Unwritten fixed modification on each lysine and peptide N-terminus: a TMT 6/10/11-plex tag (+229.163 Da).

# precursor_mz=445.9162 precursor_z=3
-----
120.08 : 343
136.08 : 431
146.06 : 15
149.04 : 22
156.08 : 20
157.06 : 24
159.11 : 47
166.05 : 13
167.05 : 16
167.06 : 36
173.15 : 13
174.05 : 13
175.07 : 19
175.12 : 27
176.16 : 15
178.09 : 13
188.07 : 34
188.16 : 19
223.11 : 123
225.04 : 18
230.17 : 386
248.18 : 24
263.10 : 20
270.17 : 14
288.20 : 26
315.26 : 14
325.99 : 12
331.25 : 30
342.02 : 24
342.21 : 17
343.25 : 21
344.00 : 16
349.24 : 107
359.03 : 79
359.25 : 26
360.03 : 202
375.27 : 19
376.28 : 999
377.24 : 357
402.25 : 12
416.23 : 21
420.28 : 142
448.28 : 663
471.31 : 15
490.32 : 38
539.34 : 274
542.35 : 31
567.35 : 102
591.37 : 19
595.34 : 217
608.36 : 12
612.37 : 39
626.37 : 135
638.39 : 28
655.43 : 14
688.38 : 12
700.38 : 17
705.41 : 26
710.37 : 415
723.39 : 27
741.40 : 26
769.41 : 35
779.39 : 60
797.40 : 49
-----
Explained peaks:
376.28  y1 +K
539.34  y2 +Y
270.17  y2^2+
626.37  y3 +S
741.40  y4 +D
377.24  b1 +F
448.28  b2 +A
595.34  b3 +F
710.37  b4 +D
797.40  b5 +S
359.25  y1-NH3
608.36  y3-H2O
723.39  y4-H2O
779.39  b5-H2O
349.24  a1
420.28  a2
567.35  a3
769.41  a5
263.10  internal FD
120.08  immonium F
136.08  immonium Y
230.17  tag ion
Rank 1: FAFDSYK - 0.98
Mods: only the fixed ones
Mass error: -0.6 ppm
Cleavages seen: 6 of 6
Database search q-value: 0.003
From protein: Aldehyde oxidase 1 (AOX1, Q9VF53)
Location: 395-401

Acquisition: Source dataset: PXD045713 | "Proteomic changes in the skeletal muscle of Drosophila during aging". Organism(s): Drosophila melanogaster. Experimental condition: run type: fraction series; strain: w1118; material: thorax (skeletal muscle), male; mixed conditions: age 1 week and 8 weeks; fraction: 6. The protease used was trypsin. The instrument was Orbitrap Fusion, and the fragmentation method was HCD.